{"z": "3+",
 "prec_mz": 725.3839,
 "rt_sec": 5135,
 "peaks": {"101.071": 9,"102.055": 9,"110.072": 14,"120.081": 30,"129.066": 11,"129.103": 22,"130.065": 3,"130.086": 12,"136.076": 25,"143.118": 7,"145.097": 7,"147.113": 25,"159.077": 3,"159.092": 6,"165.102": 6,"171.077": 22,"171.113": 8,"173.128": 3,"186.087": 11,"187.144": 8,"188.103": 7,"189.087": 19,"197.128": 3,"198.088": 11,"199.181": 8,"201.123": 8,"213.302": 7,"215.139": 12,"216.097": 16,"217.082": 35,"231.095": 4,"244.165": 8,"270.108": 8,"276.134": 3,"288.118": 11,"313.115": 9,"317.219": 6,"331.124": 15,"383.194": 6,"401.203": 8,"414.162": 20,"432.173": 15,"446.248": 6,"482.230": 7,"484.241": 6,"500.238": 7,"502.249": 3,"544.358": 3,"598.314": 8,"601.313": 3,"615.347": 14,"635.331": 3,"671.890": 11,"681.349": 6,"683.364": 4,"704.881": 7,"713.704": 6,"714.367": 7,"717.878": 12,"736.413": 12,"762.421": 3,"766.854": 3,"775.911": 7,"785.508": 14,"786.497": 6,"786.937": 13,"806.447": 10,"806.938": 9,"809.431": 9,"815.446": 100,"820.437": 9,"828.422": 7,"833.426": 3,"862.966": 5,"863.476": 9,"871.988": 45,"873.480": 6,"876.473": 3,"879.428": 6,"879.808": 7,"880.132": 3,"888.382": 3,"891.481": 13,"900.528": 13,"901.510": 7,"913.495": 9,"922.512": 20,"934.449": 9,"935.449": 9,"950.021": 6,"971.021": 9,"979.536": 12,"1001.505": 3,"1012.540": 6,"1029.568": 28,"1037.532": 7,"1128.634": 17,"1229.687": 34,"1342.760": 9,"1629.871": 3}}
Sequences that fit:
1) TDNTLGTEITVEDQLARGLK (secure, 99%)
Modifications: none; Chemical formula: C91H156N26O35; Monoisotopic mass: 2173.1226 Da; Intensity explained: 64%; Specificity: one end was not made by the enzyme; Order taken from the database: T1-D2, Q14-L15, A16-R17, G18-L19
Annotated peaks: [(147.113, "y1"), (317.219, "y3"), (544.358, "y5"), (785.508, "y7"), (900.528, "y8"), (1029.568, "y9"), (1128.634, "y10"), (1229.687, "y11"), (615.347, "y11(2+)"), (1342.760, "y12"), (671.890, "y12(2+)"), (736.413, "y13(2+)"), (786.937, "y14(2+)"), (1629.871, "y15"), (815.446, "y15(2+)"), (871.988, "y16(2+)"), (922.512, "y17(2+)"), (979.536, "y18(2+)"), (217.082, "b2"), (331.124, "b3"), (432.173, "b4"), (129.103, "y1-H2O"), (130.086, "y1-NH3"), (1012.540, "y9-NH3"), (806.447, "y15-H2O(2+)"), (806.938, "y15-NH3(2+)"), (863.476, "y16-NH3(2+)"), (971.021, "y18-NH3(2+)"), (313.115, "b3-H2O"), (414.162, "b4-H2O"), (189.087, "a2"), (143.118, "int(LG-CO)"), (159.077, "int(GT)"), (171.113, "int(LG)"), (173.128, "int(TV-CO)"), (187.144, "int(TL-CO)"), (188.103, "int(NT-CO)"), (197.128, "int(TL-H2O)"), (198.088, "int(NT-H2O)"), (201.123, "int(TV)"), (215.139, "int(TL)"), (216.097, "int(NT)"), (270.108, "int(GTE-H2O)"), (288.118, "int(GTE)"), (401.203, "int(LGTE)"), (101.071, "imm Q"), (102.055, "imm E")]

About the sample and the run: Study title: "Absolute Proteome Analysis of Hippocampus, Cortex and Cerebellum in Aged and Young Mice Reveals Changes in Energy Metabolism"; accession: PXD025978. The sample derives from Mus musculus. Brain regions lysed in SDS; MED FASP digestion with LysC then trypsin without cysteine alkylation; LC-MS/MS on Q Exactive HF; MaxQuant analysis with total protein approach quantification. Sample conditions: strain: C57BL/10J; extract: SDS lysate, MED FASP LysC and trypsin digest. Peptides were produced with trypsin as the protease. These are HCD spectra acquired on Q Exactive HF.